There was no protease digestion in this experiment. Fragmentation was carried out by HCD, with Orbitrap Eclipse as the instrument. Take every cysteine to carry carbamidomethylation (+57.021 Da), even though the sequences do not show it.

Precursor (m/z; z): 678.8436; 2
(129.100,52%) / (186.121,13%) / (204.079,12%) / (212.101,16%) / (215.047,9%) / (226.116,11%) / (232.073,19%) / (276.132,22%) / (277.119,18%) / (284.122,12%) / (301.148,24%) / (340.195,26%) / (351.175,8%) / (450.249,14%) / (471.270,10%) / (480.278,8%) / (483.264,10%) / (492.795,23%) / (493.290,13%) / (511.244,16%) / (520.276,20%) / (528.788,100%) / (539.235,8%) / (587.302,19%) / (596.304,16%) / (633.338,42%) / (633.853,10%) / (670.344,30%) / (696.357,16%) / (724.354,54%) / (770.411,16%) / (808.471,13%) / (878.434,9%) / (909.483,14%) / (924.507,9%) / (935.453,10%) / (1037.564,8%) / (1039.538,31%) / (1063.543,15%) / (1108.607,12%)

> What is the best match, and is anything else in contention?
GKGMHGGVPGGKQF [0.99]

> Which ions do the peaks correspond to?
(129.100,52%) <unassigned> / (186.121,13%) <b2> / (204.079,12%) <unassigned> / (212.101,16%) <internal-PGG> / (215.047,9%) <unassigned> / (226.116,11%) <b3-NH3> / (232.073,19%) <unassigned> / (276.132,22%) <y2-H2O> / (277.119,18%) <y2-NH3> / (284.122,12%) <unassigned> / (301.148,24%) <unassigned> / (340.195,26%) <internal-PGGK> / (351.175,8%) <internal-HGGV> / (450.249,14%) <unassigned> / (471.270,10%) <unassigned> / (480.278,8%) <unassigned> / (483.264,10%) <unassigned> / (492.795,23%) <unassigned> / (493.290,13%) <unassigned> / (511.244,16%) <b5> / (520.276,20%) <unassigned> / (528.788,100%) <unassigned> / (539.235,8%) <unassigned> / (587.302,19%) <b13-H2O²⁺> / (596.304,16%) <b13²⁺> / (633.338,42%) <y6> / (633.853,10%) <unassigned> / (670.344,30%) <p-NH3²⁺> / (696.357,16%) <a8> / (724.354,54%) <b8> / (770.411,16%) <unassigned> / (808.471,13%) <unassigned> / (878.434,9%) <b10> / (909.483,14%) <unassigned> / (924.507,9%) <unassigned> / (935.453,10%) <b11> / (1037.564,8%) <unassigned> / (1039.538,31%) <unassigned> / (1063.543,15%) <b12> / (1108.607,12%) <unassigned>

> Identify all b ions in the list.
b2, b5, b8, b10, b11, b12 and b13.

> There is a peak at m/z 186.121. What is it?
m/z 186.121 is identified as b2, representing the first 2 residues (GK), charge 1+.

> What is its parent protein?
Extracellular glycoprotein lacritin (LACRT, Q9GZZ8), residues 103 to 116.

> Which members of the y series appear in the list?
y6.